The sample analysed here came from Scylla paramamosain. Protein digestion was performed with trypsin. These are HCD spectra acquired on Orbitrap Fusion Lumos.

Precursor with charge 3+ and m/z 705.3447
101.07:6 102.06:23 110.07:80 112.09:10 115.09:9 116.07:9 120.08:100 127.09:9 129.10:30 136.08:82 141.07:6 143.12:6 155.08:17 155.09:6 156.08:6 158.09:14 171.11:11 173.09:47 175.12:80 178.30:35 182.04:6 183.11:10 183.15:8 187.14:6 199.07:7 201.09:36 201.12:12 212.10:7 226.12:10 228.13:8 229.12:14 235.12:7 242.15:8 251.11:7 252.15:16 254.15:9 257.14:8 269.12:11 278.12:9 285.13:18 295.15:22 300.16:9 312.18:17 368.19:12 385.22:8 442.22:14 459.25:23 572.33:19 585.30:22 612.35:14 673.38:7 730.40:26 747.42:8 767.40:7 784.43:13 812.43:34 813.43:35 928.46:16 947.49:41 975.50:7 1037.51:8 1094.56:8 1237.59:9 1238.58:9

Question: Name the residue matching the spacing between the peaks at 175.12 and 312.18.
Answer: The difference is 137.06, which corresponds to histidine (H), residue mass 137.06.

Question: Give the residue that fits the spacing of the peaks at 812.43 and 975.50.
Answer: The observed gap, 163.07, agrees with the residue mass of tyrosine (Y), 163.06.

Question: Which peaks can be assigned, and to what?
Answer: 175.12: y(1) +R; 312.18: y(2) +H; 459.25: y(3) +F; 572.33: y(4) +L; 673.38: y(5) +T; 730.40: y(6) +G; 201.09: b(2) +AE; 300.16: b(3) +V; 585.30: b(5) +ER; 812.43: b(7) +LN; 975.50: b(8) +Y; 1237.59: b(10) +FD; 158.09: y(1)-NH3; 295.15: y(2)-NH3; 442.22: y(3)-NH3; 813.43: y(7)-CH4SO; 928.46: y(8)-CH4SO; 173.09: a(2); 784.43: a(7); 947.49: a(8); 201.12: internal EV-CO; 228.13: internal LN; 229.12: internal EV; 257.14: internal FH-CO; 285.13: internal FH; 385.22: internal VER; 102.06: Imm-E; 110.07: Imm-H; 112.09: Imm-R-NH3; 120.08: Imm-F; 136.08: Imm-Y; 1238.58: b(10) isotope

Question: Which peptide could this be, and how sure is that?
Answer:
1) AEVERLNYFDM[Oxidation]GTLFHR (confidence 0.99)

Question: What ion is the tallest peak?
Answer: That peak, m/z 120.08, is Imm-F: the immonium ion of phenylalanine.

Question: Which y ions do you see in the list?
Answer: y1, y2, y3, y4, y5 and y6.